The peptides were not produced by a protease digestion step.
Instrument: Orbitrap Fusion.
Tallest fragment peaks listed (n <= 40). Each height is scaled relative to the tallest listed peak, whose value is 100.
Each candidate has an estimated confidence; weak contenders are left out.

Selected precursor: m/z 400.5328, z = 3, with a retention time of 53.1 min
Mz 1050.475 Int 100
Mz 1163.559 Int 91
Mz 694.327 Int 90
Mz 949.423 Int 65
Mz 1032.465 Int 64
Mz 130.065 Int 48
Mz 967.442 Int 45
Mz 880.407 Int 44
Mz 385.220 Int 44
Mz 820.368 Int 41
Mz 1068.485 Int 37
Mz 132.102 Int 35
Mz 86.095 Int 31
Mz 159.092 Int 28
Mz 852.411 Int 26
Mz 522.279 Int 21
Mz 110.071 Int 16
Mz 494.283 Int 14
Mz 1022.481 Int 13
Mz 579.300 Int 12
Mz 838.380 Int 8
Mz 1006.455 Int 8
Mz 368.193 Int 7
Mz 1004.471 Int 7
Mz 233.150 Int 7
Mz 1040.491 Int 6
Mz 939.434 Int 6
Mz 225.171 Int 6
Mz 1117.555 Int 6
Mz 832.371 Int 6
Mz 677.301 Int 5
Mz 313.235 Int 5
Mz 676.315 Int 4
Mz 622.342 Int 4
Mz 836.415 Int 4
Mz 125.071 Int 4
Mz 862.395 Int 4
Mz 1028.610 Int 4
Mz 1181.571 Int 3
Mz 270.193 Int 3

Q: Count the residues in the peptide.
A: 10 residues in total.

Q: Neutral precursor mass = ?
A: 1198.577 Da, the result of (m/z minus 1.00728) times 3.

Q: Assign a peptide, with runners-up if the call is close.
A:
#1 RLDHGDWSTL (confidence 99%)

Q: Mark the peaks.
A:
m/z 1050.475: b9-H2O
m/z 694.327: b6
m/z 949.423: b8-H2O
m/z 967.442: b8
m/z 880.407: b7
m/z 385.220: b3
m/z 1068.485: b9
m/z 132.102: y1
m/z 86.095: immonium L/I
m/z 159.092: immonium W
m/z 852.411: a7
m/z 522.279: b4
m/z 110.071: immonium H
m/z 494.283: a4
m/z 579.300: b5
m/z 368.193: b3-NH3
m/z 233.150: y2
m/z 1040.491: a9
m/z 677.301: b6-NH3
m/z 676.315: b6-H2O
m/z 862.395: b7-H2O
m/z 270.193: b2

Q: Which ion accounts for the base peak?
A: Identity of m/z 1050.475: b9-H2O - the first 9 residues (RLDHGDWST), charge 1+ after loss of water.